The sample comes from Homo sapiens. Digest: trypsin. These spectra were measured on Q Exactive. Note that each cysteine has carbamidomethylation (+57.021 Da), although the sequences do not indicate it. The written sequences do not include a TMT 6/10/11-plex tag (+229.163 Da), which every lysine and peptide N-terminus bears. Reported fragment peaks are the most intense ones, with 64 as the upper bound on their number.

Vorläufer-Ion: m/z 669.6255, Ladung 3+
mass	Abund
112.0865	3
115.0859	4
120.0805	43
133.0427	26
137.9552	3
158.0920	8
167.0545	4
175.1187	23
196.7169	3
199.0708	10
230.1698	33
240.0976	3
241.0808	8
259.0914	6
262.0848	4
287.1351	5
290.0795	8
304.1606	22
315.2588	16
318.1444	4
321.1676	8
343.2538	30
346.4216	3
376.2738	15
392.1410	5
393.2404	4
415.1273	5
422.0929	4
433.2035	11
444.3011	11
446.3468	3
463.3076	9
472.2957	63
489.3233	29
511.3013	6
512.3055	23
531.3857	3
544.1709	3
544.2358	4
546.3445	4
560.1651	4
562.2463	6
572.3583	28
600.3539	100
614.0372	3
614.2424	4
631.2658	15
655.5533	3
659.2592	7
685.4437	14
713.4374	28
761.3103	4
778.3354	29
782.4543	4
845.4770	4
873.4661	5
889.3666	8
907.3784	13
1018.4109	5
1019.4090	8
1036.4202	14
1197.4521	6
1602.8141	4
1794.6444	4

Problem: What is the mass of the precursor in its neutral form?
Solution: Taking the proton mass 1.00728 off the m/z and then multiplying by 3 gives 2005.855 Da.

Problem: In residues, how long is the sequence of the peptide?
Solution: It contains 13 residues.

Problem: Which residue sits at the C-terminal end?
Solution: It is arginine (R).

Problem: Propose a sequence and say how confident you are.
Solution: LEQLCEEFS[Phospho]EEER, probability 0.99

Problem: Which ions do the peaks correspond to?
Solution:
112.0865 imm(R-NH3)
120.0805 imm(F)
133.0427 imm(C(cam))
158.0920 y1-NH3+
175.1187 y1+
230.1698 cleaved tag
241.0808 internal EE-H2O
259.0914 internal EE
262.0848 internal CE-CO
287.1351 y2-NH3+
290.0795 internal CE
304.1606 y2+
315.2588 a1+
343.2538 b1+
433.2035 y3+
444.3011 a2+
472.2957 b2+
544.2358 y4-H2O+
562.2463 y4+
572.3583 a3+
600.3539 b3+
631.2658 y5-H3PO4+
685.4437 a4+
713.4374 b4+
778.3354 y6-H3PO4+
845.4770 a5+
873.4661 b5+
907.3784 y7-H3PO4+
1036.4202 y8-H3PO4+